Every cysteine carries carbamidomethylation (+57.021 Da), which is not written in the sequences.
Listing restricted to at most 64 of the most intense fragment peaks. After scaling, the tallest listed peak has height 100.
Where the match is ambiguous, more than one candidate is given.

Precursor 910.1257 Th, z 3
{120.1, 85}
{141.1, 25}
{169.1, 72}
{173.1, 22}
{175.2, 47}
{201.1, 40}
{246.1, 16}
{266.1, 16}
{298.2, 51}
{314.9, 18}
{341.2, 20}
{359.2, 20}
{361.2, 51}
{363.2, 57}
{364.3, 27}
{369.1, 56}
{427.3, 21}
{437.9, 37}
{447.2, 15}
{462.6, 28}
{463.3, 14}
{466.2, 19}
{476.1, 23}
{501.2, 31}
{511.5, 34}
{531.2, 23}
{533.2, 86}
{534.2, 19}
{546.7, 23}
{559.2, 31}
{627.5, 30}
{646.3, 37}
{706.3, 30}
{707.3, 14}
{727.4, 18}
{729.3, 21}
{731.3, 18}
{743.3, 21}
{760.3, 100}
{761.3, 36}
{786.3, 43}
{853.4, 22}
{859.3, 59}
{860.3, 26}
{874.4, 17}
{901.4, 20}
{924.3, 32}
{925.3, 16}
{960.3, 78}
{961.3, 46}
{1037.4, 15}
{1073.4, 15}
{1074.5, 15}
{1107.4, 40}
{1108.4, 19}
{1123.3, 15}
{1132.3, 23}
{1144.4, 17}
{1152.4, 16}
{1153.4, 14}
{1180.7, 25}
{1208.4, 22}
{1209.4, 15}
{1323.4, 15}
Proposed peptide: AEPAPPPAPVFFALDTFTVNLGDADR (almost certain, 99%)
Modified residues: none; Formula: C126H186N30O38; Calculated mass: 2727.3544 Da; Bonds covered: 17 of 25; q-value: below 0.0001
Ion assignments: 175.2 y1 | 361.2 y3 | 476.1 y4 | 533.2 y5 | 646.3 y6 | 760.3 y7 | 859.3 y8 | 960.3 y9 | 1107.4 y10 | 1208.4 y11 | 1323.4 y12 | 901.4 y16++ | 1132.3 y21++ | 1180.7 y22++ | 201.1 b2 | 298.2 b3 | 369.1 b4 | 466.2 b5 | 731.3 b8 | 743.3 y7-NH3 | 173.1 a2 | 341.2 a4 | 120.1 imm. F | 534.2 y5 isotope | 761.3 y7 isotope | 860.3 y8 isotope | 961.3 y9 isotope | 1108.4 y10 isotope | 1209.4 y11 isotope

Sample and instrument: The origin of the sample is Salmonella phage SPN3US. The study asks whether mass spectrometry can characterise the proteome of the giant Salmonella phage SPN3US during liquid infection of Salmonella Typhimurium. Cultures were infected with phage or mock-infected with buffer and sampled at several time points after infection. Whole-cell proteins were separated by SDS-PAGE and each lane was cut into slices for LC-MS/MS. Digested with trypsin. Acquisition was done on Orbitrap Fusion Lumos. Expect fragment mass errors of up to 0.5 m/z.